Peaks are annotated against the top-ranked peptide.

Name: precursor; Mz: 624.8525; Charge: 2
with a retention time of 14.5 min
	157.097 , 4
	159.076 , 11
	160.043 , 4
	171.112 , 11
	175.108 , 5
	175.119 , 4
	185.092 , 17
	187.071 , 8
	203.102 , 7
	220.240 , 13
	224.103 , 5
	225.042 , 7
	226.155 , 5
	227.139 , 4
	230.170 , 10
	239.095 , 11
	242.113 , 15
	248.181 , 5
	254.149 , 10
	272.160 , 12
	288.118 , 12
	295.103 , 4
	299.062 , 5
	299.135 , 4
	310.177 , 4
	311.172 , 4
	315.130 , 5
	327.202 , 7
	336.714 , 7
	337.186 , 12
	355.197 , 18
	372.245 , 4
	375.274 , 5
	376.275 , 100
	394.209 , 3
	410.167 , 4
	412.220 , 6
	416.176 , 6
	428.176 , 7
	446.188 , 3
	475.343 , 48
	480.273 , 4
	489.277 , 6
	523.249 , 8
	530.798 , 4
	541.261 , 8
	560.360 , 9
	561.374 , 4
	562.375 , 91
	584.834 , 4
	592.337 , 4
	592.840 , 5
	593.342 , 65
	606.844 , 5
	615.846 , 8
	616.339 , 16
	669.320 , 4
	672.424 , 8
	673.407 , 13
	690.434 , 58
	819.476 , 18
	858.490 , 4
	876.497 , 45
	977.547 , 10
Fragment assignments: 376.28 y1; 475.34 y2; 562.38 y3; 690.43 y4; 819.48 y5; 876.50 y6; 977.55 y7; 489.28 y7²⁺; 171.11 b2; 272.16 b3; 672.42 y4-H2O; 673.41 y4-NH3; 858.49 y6-H2O; 480.27 y7-H2O²⁺; 530.80 y8-H2O²⁺; 254.15 b3-H2O; 355.20 b4-H2O; 412.22 b5-H2O; 541.26 b6-H2O; 669.32 b7-H2O; 615.85 parent-H2O²⁺; 616.34 parent-NH3²⁺; 159.08 internal GT; 175.11 internal TT-CO; 185.09 internal TT-H2O; 187.07 internal GE; 203.10 internal TT; 288.12 internal TGE; 315.13 internal GEQ; 416.18 internal TGEQ; 230.17 tag ion
Candidate: LGTTGEQSVK[+229.1629]
Confidence: almost certain, 99%
Molecular formula: C50[13C]4H94N13[15N]O19; Calculated monoisotopic mass: 1247.6924 Da; Mass error: -1.6 ppm; Share of listed intensity explained: 70%; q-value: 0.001; From protein: Amino acid ABC transporter substrate-binding protein (DQK91_19230, A0A6P1ZBH2); Residues whose order the peaks leave open: L1-G2

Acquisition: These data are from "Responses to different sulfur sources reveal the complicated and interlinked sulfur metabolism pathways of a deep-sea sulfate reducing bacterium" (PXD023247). Species sampled: Oceanidesulfovibrio marinus. Sample conditions: run type: fraction series; strain: CS1; material: cells. Proteins were subjected to digestion with trypsin. Acquisition: HCD on Q Exactive Plus.